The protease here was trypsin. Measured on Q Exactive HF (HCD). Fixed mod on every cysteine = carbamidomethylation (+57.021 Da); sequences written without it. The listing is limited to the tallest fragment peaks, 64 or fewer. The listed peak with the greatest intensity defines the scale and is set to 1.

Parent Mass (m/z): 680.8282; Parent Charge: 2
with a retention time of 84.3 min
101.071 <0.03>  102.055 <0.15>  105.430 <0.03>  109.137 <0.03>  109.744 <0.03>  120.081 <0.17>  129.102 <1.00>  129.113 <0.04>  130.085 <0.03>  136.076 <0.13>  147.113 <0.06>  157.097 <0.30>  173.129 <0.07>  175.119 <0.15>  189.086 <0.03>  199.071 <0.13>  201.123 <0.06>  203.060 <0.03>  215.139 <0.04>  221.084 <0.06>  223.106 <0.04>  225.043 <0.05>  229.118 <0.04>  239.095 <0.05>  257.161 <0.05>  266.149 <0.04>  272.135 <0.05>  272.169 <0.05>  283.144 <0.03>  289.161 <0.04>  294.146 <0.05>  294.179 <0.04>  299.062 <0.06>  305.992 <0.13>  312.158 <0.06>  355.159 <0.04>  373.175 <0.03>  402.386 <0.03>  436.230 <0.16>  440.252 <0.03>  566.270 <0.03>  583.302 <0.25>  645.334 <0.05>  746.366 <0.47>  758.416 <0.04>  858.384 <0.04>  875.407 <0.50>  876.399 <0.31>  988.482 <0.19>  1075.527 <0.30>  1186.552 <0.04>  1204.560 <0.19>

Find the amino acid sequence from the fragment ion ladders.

For precursor m/z 680.8282 and charge 2+: neutral mass 1359.642 Da.

y ladder, starting at 19.018 for water plus a proton, read from the C-terminus:
y1 175.119: +156.101 = R
y2 289.161: +114.042 = N
y3 436.230: +147.069 = F
y4 583.302: +147.072 = F
y5 746.366: +163.064 = Y
y6 875.407: +129.041 = E
y7 988.482: +113.075 = L/I
y8 1075.527: +87.045 = S
y9 1204.560: +129.033 = E
From the final y ion to the full peptide (MH+): 156.09 = tentatively R, or G + V, order unknown

b series | from N-terminus | start H+ (1.007):
b? 157.097: +156.090 = tentatively R, or G + V, order unknown
b? 373.175: +216.078 = tentatively D + T, or E + S, order unknown
b? 1186.552: +813.377 = a gap, not read here
Interval from the last b ion to the full peptide (MH+ less H2O): 156.09 = R

Putting the steps together: <gap 156.090>ESLEYFFNR. This is not a full sequence. Read L as L or I.

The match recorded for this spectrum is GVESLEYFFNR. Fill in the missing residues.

Gap 156.090 -> GV (156.090)
Its calculated mass is 1359.646 Da, and the precursor gives 1359.642.

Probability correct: 0.99
Assigned peaks:
129.102  a2
875.407  y6
746.366  y5
157.097  b2
1075.527  y8
583.302  y4
988.482  y7
1204.560  y9
120.081  imm(F)
436.230  y3
175.119  y1
102.055  imm(E)
136.076  imm(Y)
173.129  internal SL-CO
201.123  internal SL
272.135  y2-NH3
229.118  internal VE
355.159  b4-H2O
858.384  y6-NH3
1186.552  b10
289.161  y2
129.113  imm(R)
373.175  b4
566.270  y4-NH3